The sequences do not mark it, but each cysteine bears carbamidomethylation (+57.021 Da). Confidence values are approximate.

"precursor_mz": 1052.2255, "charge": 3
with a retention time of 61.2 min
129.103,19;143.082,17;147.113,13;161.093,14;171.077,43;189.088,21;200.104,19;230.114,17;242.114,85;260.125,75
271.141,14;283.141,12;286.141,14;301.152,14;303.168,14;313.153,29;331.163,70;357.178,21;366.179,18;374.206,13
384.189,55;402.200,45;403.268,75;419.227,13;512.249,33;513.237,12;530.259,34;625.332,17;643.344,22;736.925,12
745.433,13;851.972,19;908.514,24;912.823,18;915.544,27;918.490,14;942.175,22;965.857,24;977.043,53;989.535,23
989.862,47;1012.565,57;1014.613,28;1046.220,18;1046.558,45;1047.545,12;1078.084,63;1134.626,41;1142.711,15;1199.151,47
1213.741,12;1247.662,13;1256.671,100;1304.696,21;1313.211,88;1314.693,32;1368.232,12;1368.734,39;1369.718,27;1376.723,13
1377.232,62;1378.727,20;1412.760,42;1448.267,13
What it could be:
- TSAAAQLDELMAHLTEMQAKVAVRADAGKK - almost certain
PTMs: none
Chemical formula: C133H228N40O44S2
Monoisotopic mass: 3153.6275 Da
Mass error: +8.6 ppm
Bonds covered: 21 of 29
Species: Homo sapiens
Explained peaks: 147.113 = y1 +K | 403.268 = y4 +AGK | 745.433 = y7 +RAD | 915.544 = y9 +AV | 1014.613 = y10 +V | 1142.711 = y11 +K | 1213.741 = y12 +A | 736.925 = y14++ +MQ | 851.972 = y16++ +TE | 908.514 = y17++ +L | 977.043 = y18++ +H | 1012.565 = y19++ +A | 1078.084 = y20++ +M | 1134.626 = y21++ +L | 1199.151 = y22++ +E | 1256.671 = y23++ +D | 1313.211 = y24++ +L | 1377.232 = y25++ +Q | 1412.760 = y26++ +A | 1448.267 = y27++ +A | 189.088 = b2 +TS | 260.125 = b3 +A | 331.163 = b4 +A | 402.200 = b5 +A | 530.259 = b6 +Q | 643.344 = b7 +L | 129.103 = y1-H2O | 1247.662 = y23-H2O++ | 1304.696 = y24-NH3++ | 1368.232 = y25-H2O++ | 171.077 = b2-H2O | 242.114 = b3-H2O | 313.153 = b4-H2O | 384.189 = b5-H2O | 512.249 = b6-H2O | 513.237 = b6-NH3 | 625.332 = b7-H2O | 161.093 = a2 | 303.168 = a4 | 374.206 = a5 | 1046.220 = precursor-H2O+++ | 143.082 = internal AA | 200.104 = internal AQ | 230.114 = internal SAA | 271.141 = internal AAQ | 301.152 = internal SAAA | 357.178 = internal QLD | 1046.558 = precursor-H2O+++ M+1 | 1368.734 = y25-H2O++ M+1

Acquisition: Organism of origin: Homo sapiens. The peptides result from digestion with trypsin. The fragments were produced by HCD.